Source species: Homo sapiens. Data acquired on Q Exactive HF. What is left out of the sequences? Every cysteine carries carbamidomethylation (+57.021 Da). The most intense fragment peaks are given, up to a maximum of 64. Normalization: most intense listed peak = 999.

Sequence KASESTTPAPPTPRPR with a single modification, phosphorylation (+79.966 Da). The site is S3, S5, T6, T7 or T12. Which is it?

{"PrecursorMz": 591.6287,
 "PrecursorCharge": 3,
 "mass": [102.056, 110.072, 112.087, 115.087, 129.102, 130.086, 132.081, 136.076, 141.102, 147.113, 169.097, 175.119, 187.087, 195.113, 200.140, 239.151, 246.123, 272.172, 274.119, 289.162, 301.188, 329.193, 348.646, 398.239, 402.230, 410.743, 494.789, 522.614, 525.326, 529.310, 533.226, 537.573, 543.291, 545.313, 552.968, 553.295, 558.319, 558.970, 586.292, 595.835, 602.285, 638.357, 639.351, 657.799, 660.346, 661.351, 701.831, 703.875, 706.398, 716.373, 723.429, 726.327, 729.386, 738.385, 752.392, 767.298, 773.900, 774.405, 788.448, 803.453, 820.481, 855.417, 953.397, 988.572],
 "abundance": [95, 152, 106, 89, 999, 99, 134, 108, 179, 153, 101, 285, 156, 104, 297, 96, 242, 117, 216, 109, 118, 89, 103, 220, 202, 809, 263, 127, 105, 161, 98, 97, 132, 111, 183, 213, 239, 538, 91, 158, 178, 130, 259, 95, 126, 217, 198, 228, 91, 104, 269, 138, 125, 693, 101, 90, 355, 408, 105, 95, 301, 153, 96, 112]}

Modification site S3, peptide KAS(ph)ESTTPAPPTPRPR. For y12^2 at 639.351 and y13^2 at 703.875, S3 gives a match and placement on S5 gives none. Compatible with y11^2 at 595.835, y12^2 at 639.351 and y13^2 at 703.875: S3. Not compatible: T6. Fits S3, not T7: y11^2 at 595.835, y12^2 at 639.351 and y13^2 at 703.875.

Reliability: secure
Explained peaks: 102.056 (imm E), 112.087 (imm R-NH3), 141.102 (internal PA-CO), 169.097 (internal PA), 175.119 (y1), 195.113 (internal PP), 200.140 (b2), 272.172 (y2), 402.230 (y7-NH3^2), 410.743 (y7^2), 494.789 (y9^2), 525.326 (y4), 545.313 (y10^2), 558.970 (precursor-H3PO4^3), 595.835 (y11^2), 639.351 (y12^2), 703.875 (y13^2), 706.398 (y6-NH3), 723.429 (y6), 738.385 (y14-H3PO4^2), 767.298 (b7-H2O), 773.900 (y15-H3PO4^2), 774.405 (y15-H3PO4^2 13C), 803.453 (y7-NH3), 820.481 (y7), 855.417 (b9-H3PO4), 953.397 (b9), 988.572 (y9)